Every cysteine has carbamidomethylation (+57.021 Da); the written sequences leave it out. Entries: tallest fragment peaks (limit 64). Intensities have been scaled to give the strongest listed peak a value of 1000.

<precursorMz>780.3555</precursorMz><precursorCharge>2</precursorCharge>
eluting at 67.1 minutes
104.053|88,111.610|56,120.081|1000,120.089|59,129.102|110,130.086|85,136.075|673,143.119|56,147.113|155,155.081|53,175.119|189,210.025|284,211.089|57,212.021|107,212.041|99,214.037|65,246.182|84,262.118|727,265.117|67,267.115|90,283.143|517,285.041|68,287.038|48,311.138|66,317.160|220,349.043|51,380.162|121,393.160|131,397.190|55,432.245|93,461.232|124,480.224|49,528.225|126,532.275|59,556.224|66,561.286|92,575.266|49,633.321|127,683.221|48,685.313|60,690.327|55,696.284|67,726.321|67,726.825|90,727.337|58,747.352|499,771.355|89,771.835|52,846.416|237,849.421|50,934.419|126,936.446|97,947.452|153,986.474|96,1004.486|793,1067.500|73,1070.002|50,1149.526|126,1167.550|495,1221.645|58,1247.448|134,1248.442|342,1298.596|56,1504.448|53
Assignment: GGFMYGTVGEEGEVK
Certainty: almost certain, 99%
Runners-up: -
Modified residues: none; Calculated mass: 1558.6974 Da; Precursor error: -0.6 ppm; Cleavages seen: 11 of 14; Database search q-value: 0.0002; Protein: MPN domain-containing protein (AXG93_1817s1060, A0A176VLR1); Organism: Marchantia polymorpha
Fragment annotation:
104.053|88 = Imm-M,111.610|56 = unknown,120.081|1000 = Imm-F,120.089|59 = unknown,129.102|110 = y1-H2O+,130.086|85 = y1-NH3+,136.075|673 = Imm-Y,143.119|56 = unknown,147.113|155 = y1+,155.081|53 = unknown,175.119|189 = unknown,210.025|284 = unknown,211.089|57 = unknown,212.021|107 = unknown,212.041|99 = unknown,214.037|65 = unknown,246.182|84 = y2+,262.118|727 = b3+,265.117|67 = unknown,267.115|90 = unknown,283.143|517 = unknown,285.041|68 = unknown,287.038|48 = unknown,311.138|66 = unknown,317.160|220 = unknown,349.043|51 = unknown,380.162|121 = unknown,393.160|131 = b4+,397.190|55 = unknown,432.245|93 = y4+,461.232|124 = unknown,480.224|49 = unknown,528.225|126 = a5+,532.275|59 = unknown,556.224|66 = b5+,561.286|92 = y5+,575.266|49 = y11-H2O++,633.321|127 = unknown,683.221|48 = unknown,685.313|60 = unknown,690.327|55 = y6+,696.284|67 = b7-H2O+,726.321|67 = unknown,726.825|90 = unknown,727.337|58 = unknown,747.352|499 = y7+,771.355|89 = precursor-H2O++,771.835|52 = precursor-NH3++,846.416|237 = y8+,849.421|50 = unknown,934.419|126 = unknown,936.446|97 = unknown,947.452|153 = y9+,986.474|96 = y10-H2O+,1004.486|793 = y10+,1067.500|73 = unknown,1070.002|50 = unknown,1149.526|126 = y11-H2O+,1167.550|495 = y11+,1221.645|58 = unknown,1247.448|134 = unknown,1248.442|342 = unknown,1298.596|56 = y12+,1504.448|53 = unknown

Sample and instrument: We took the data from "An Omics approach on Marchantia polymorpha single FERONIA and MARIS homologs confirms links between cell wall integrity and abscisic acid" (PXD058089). The sample was taken from Marchantia polymorpha. Conditions of this sample: run type: fraction series; material: thallus with rhizoids; pooled conditions: Tak-1, Tak-2, Mpfer-1, Mpmri-1; extract: strong cation exchange fractionation; fraction: SCX fraction 6. Proteolytic enzyme: trypsin. How were the spectra acquired? On Q Exactive Plus, using HCD.